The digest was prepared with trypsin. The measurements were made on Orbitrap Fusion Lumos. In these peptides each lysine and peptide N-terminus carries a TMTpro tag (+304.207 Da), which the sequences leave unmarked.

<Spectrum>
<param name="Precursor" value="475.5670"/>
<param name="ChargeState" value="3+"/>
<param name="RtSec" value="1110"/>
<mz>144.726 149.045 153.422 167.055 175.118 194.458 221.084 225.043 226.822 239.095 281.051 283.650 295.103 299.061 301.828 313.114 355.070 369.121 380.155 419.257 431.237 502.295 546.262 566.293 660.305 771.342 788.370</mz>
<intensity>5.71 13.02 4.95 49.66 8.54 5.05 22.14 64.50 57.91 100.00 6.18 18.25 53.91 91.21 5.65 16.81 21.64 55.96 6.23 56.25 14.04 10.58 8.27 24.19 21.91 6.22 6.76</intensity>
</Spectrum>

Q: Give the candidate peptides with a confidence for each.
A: NM[Oxidation]AQNDQQR
Certainty: very high, 99%
Next best: none

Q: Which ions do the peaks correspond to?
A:
y1	175.118
b1	419.257
y3	431.237
b2-CH4SO	502.295
y4	546.262
b2	566.293
y5	660.305
y6-NH3	771.342
y6	788.370

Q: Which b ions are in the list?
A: b1 and b2.

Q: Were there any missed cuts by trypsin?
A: It has none.